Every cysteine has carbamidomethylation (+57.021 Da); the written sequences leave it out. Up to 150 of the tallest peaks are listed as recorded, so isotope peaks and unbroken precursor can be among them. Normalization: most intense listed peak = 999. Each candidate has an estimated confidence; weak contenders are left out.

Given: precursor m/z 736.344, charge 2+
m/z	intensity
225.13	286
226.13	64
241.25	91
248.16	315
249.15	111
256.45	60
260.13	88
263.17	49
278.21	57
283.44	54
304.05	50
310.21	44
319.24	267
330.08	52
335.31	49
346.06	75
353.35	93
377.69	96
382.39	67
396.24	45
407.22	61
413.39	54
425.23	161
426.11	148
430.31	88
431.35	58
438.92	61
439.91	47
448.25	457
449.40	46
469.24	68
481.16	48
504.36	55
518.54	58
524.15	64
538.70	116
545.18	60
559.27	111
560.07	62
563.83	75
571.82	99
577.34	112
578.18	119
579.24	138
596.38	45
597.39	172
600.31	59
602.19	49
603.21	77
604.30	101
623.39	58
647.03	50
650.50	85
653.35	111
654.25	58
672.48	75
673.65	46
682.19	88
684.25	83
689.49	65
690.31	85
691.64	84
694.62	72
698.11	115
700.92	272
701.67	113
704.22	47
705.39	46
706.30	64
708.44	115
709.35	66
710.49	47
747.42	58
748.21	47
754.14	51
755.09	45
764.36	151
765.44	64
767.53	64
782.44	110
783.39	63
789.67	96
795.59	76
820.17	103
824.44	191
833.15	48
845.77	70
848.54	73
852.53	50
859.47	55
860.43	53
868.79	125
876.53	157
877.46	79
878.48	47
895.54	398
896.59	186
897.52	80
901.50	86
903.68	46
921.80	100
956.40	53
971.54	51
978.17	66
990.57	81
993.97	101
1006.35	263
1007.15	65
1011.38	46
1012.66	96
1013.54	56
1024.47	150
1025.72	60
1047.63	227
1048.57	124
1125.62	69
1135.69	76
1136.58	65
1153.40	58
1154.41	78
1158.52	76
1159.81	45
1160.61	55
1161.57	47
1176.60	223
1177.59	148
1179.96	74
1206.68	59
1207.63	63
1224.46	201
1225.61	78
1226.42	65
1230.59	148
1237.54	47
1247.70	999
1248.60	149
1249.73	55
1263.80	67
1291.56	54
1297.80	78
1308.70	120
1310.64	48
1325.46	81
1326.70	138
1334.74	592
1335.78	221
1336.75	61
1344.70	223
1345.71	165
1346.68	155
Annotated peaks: b2 = 225.13 | y2 = 248.16 | b3-H2O = 278.21 | y3 = 319.24 | b4-H2O = 407.22 | b4 = 425.23 | y4-H2O = 430.31 | y4 = 448.25 | y4 iso1 = 449.40 | y5 = 577.34 | b6-H2O = 578.18 | b6-NH3 = 579.24 | b6 = 596.38 | y6-H2O = 672.48 | y6 = 690.31 | b7-H2O = 764.36 | b7 = 782.44 | b7 iso1 = 783.39 | y7-NH3 = 859.47 | y7 = 876.53 | b8 = 895.54 | b8 iso1 = 896.59 | y8 = 990.57 | b9 = 1024.47 | y9 = 1047.63 | y9 iso1 = 1048.57 | y10 = 1176.60 | y10 iso1 = 1177.59 | b11-NH3 = 1207.63 | b11 = 1224.46 | b11 iso1 = 1225.61 | y11-NH3 = 1230.59 | y11 = 1247.70 | y11 iso1 = 1248.60 | y12 = 1334.74 | y12 iso1 = 1335.78
ID: HSAEGNWIEEATK - almost certain
Calculated mass: 1470.6739 Da | Cleavages seen: 11 of 12 | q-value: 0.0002 | Protein match: Dynein axonemal light chain 1 (DNAL1, A0A8D1DST7) | Taxon: Sus scrofa | Precursor neutral mass: 1470.673 Da

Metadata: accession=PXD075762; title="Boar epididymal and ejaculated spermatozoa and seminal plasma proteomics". Taxon: Sus scrofa domesticus. Recorded for this sample: strain: Pietrain; material: epididymal spermatozoa; health: mature fertile; fraction: gel band 15; extract: SDS extraction, SDS-PAGE in-gel tryptic digest. Enzyme used for proteolysis: trypsin. Acquisition details: instrument LTQ Orbitrap Velos, fragmentation CID. Expect fragment mass errors of up to 0.5 m/z.